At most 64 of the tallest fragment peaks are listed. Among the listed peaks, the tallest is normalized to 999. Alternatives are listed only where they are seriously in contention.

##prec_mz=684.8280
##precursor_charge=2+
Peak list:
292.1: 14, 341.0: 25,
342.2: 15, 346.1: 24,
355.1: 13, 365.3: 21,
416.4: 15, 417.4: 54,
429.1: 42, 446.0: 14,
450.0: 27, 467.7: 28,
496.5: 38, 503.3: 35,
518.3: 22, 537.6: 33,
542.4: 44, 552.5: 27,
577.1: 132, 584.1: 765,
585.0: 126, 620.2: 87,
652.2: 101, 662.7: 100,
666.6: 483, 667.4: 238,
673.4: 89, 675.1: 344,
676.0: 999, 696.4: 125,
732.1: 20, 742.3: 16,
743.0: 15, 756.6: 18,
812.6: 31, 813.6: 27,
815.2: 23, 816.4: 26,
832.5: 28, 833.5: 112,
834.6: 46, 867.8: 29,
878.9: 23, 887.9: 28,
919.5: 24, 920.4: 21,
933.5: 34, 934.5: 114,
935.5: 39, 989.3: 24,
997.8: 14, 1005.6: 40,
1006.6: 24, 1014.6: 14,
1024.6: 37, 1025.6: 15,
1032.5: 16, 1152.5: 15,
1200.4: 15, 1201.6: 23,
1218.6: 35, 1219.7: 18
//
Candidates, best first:
1. ESFATHGTSNWK[Label:2H(4)] - secure, 99%
Modifications: a SILAC label on K12 | Molecular formula: C60H81[2H]4N17O20 | Backbone bonds with an ion: 8 of 11 | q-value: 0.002 | Protein: Zinc finger MYM-type protein 1 (ZMYM1, Q5SVZ6) | Protein's organism: Homo sapiens | Neutral mass: 1367.641 Da | Stretches of unproven order: G7-N10
Explained peaks: 696.4 [y(6)], 833.5 [y(7) +H], 934.5 [y(8) +T], 1005.6 [y(9) +A], 503.3 [y(9)(2+)], 577.1 [y(10)(2+) +F], 620.2 [y(11)(2+) +S], 673.4 [b(6)], 1032.5 [b(10)], 1218.6 [b(11) +W], 816.4 [y(7)-NH3], 518.3 [b(5)-H2O], 1201.6 [b(11)-NH3], 676.0 [precursor-H2O(2+)], 834.6 [y(7) M+1], 935.5 [y(8) M+1], 1006.6 [y(9) M+1], 1219.7 [b(11) M+1]

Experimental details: This one is from Homo sapiens. Affinity purification of GFP-tagged H/ACA RNP proteins (NAF1, NHP2, GAR1) from inducible HEK293 cells with SILAC labelling against control cells without the tagged protein. The aim is to map the interactome and the assembly intermediates of box H/ACA RNPs. Sample details: strain: Flp-In T-REx 293; material: cells; time: 3 h induction. Digested with trypsin. Measured on LTQ Orbitrap Elite. MS2 resolution: low (0.5 m/z tolerance).